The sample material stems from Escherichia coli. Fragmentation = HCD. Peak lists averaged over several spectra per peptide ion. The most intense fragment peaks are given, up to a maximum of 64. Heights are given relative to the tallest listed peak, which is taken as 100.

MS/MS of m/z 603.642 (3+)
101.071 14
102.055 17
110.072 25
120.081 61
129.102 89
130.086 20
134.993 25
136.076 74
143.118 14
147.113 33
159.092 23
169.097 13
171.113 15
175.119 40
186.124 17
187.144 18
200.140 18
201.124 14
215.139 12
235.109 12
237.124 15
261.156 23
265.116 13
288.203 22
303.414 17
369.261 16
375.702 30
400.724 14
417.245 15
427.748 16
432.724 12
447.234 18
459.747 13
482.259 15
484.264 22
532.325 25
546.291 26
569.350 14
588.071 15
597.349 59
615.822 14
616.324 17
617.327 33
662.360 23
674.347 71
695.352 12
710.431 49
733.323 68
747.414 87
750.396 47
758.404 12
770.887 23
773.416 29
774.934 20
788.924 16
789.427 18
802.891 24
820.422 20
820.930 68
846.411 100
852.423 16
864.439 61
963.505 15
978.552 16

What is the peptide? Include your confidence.
RVLYAM[Oxidation]NVLGNDWNK - confident, 99%

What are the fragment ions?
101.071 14 n/a
102.055 17 n/a
110.072 25 n/a
120.081 61 b(2)-NH3²⁺
129.102 89 y(1)-H2O
130.086 20 y(1)-NH3
134.993 25 n/a
136.076 74 imm Y
143.118 14 n/a
147.113 33 y(1)
159.092 23 imm W
169.097 13 n/a
171.113 15 n/a
175.119 40 n/a
186.124 17 n/a
187.144 18 n/a
200.140 18 n/a
201.124 14 n/a
215.139 12 n/a
235.109 12 n/a
237.124 15 n/a
261.156 23 y(2)
265.116 13 n/a
288.203 22 n/a
303.414 17 n/a
369.261 16 b(3)
375.702 30 b(6)²⁺
400.724 14 n/a
417.245 15 n/a
427.748 16 n/a
432.724 12 b(7)²⁺
447.234 18 y(3)
459.747 13 n/a
482.259 15 b(8)²⁺
484.264 22 n/a
532.325 25 b(4)
546.291 26 n/a
569.350 14 n/a
588.071 15 n/a
597.349 59 n/a
615.822 14 b(11)-NH3²⁺
616.324 17 b(11)-NH3²⁺ 13C
617.327 33 n/a
662.360 23 n/a
674.347 71 n/a
695.352 12 n/a
710.431 49 n/a
733.323 68 y(6)
747.414 87 n/a
750.396 47 b(6)
758.404 12 n/a
770.887 23 n/a
773.416 29 n/a
774.934 20 n/a
788.924 16 n/a
789.427 18 n/a
802.891 24 n/a
820.422 20 n/a
820.930 68 n/a
846.411 100 y(7)
852.423 16 n/a
864.439 61 b(7)
963.505 15 b(8)
978.552 16 n/a

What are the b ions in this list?
b3, b4, b6, b7 and b8.

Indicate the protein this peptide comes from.
DNA gyrase subunit A (gyrA, P0AES4), residues 47 to 61.